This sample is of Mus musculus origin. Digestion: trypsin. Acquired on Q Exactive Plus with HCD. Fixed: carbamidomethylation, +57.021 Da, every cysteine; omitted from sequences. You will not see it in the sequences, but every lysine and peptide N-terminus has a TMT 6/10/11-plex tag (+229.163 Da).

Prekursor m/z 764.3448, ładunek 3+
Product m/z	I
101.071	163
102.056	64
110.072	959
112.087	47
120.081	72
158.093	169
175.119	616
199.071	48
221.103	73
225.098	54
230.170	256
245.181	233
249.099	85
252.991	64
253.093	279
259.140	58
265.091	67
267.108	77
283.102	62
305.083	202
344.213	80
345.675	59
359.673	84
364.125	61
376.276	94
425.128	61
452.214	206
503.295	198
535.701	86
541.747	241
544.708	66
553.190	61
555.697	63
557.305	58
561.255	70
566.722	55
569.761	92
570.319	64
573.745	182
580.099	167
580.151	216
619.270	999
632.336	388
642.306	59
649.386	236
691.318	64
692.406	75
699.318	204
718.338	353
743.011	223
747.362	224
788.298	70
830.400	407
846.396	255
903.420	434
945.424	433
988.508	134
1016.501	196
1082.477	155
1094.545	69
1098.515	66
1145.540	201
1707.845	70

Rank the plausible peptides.
NCDVQGLEHDM(ox)DEINTR, very strong, 99%

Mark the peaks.
| m/z | ion |
|---|---|
| 175.119 | y1 |
| 503.295 | y4 |
| 632.336 | y5 |
| 747.362 | y6 |
| 573.745 | y9++ |
| 344.213 | b1 |
| 619.270 | b3 |
| 718.338 | b4 |
| 846.396 | b5 |
| 903.420 | b6 |
| 1016.501 | b7 |
| 1145.540 | b8 |
| 699.318 | b10++ |
| 158.093 | y1-NH3 |
| 259.140 | y2-NH3 |
| 830.400 | y7-CH4SO |
| 945.424 | y8-CH4SO |
| 541.747 | y9-CH4SO++ |
| 988.508 | a7 |
| 743.011 | p-CH4SO+++ |
| 225.098 | internal HD-CO |
| 249.099 | internal EH-H2O |
| 253.093 | internal HD |
| 267.108 | internal EH |
| 101.071 | imm(Q) |
| 102.056 | imm(E) |
| 110.072 | imm(H) |
| 112.087 | imm(R-NH3) |
| 230.170 | cleaved tag |

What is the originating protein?
Microtubule-actin cross-linking factor 1, isoforms 6/7 (Macf1, Q69ZZ9), residues 1121 to 1137.

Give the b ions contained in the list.
b1, b3, b4, b5, b6, b7, b8 and b10.